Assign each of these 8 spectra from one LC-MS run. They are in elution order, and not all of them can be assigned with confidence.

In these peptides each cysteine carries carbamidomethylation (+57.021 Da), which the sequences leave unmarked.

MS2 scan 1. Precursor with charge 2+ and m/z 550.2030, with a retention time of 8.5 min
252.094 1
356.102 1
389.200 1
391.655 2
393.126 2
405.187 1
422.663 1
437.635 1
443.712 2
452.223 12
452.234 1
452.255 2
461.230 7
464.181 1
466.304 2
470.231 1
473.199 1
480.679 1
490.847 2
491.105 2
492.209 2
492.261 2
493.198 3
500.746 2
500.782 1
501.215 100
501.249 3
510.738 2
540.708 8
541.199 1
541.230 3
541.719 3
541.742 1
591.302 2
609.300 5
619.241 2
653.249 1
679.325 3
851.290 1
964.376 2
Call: no peptide assigned

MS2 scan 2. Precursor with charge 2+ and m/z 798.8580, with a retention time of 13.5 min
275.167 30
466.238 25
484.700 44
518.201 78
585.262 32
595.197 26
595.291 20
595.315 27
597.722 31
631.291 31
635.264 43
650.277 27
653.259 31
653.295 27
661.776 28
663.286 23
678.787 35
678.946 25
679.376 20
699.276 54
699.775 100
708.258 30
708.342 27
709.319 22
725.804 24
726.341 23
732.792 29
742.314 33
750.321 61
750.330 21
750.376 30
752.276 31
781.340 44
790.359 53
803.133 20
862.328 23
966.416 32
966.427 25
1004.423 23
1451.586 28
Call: no reliable match

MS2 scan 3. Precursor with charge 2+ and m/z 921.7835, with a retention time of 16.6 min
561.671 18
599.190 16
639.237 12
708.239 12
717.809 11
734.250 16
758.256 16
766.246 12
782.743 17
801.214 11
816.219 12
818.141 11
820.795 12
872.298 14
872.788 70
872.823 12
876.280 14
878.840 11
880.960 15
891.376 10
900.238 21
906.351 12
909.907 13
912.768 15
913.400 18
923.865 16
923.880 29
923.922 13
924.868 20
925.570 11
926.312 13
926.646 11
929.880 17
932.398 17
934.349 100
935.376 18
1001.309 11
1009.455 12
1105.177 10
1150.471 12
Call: unidentified

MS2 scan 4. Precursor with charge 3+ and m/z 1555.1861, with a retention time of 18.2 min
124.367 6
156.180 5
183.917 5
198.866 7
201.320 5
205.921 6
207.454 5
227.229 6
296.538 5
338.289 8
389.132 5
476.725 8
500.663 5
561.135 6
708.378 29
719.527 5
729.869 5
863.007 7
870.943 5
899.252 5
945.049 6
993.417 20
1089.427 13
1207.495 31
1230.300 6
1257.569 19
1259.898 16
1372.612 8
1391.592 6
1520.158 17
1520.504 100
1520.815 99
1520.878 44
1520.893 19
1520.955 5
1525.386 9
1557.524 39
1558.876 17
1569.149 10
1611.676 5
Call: none found

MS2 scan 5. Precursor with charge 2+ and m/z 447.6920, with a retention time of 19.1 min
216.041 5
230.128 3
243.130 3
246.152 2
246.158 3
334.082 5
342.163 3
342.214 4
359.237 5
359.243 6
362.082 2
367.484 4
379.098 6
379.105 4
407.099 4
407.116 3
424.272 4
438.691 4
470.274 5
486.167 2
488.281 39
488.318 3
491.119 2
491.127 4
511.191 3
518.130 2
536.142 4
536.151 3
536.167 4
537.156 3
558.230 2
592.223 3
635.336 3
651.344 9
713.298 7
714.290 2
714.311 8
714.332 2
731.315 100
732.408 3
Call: no reliable match

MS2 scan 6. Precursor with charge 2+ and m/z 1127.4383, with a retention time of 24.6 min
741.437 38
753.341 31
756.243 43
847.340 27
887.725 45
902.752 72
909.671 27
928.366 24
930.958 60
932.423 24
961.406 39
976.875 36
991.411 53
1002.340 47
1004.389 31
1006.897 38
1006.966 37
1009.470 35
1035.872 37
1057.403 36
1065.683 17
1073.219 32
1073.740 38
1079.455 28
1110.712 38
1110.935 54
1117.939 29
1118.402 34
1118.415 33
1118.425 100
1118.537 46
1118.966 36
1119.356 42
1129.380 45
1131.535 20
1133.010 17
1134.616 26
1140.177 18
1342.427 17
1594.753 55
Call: no peptide assigned

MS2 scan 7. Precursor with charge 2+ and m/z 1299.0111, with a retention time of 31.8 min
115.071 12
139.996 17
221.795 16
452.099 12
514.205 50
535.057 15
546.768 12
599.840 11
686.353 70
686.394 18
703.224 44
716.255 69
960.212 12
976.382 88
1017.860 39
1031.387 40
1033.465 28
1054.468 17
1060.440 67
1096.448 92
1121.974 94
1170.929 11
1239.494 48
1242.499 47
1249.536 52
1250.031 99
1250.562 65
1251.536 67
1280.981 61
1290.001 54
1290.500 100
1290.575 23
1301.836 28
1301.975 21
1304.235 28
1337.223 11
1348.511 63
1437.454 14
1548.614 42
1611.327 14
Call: unidentified

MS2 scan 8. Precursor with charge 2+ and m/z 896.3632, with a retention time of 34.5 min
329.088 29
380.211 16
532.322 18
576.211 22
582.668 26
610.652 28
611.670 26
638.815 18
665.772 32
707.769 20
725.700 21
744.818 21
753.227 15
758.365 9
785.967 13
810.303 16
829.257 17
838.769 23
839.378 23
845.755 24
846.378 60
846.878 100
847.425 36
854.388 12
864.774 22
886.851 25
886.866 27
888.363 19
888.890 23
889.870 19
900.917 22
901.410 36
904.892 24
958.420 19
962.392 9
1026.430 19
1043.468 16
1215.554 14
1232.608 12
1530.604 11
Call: no reliable match

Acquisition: Species: Homo sapiens. Experimental condition: strain: HEK293T; material: cell lysate; extract: TiO2 phosphopeptide enrichment. For digestion, trypsin was used.